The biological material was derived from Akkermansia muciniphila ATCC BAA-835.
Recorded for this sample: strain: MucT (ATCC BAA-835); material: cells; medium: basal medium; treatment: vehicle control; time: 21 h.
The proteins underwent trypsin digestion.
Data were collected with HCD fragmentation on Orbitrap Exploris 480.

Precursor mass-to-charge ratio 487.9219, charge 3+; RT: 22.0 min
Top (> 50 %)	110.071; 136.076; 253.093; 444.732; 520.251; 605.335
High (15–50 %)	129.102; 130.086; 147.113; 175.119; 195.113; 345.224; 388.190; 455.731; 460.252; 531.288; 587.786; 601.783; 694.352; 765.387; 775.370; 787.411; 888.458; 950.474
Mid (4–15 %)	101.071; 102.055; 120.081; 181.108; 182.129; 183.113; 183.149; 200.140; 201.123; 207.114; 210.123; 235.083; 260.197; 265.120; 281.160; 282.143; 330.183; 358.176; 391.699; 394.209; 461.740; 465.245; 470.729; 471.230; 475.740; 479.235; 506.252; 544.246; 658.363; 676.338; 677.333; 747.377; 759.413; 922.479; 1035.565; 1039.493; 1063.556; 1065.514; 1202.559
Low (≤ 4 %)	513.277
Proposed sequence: HDPRYLQEYIK 99%
PTMs: none | Mass error: +1.8 ppm | Matched intensity: 52% | Bonds covered: 7 of 10 | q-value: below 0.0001 | Protein match: AMP nucleosidase (Amuc_1504, B2UL52) | Species: Akkermansia muciniphila
Identified fragments: 101.071 imm(Q) | 102.055 imm(E) | 110.071 imm(H) | 129.102 y1-H2O | 130.086 y1-NH3 | 136.076 imm(Y) | 147.113 y1 | 235.083 b2-H2O | 253.093 b2 | 260.197 y2 | 391.699 b6++ | 455.731 b7++ | 506.252 b4 | 520.251 b8++ | 601.783 b9++ | 605.335 y9++ | 658.363 internal PRYLQ | 787.411 internal PRYLQE | 1039.493 b8 | 1202.559 b9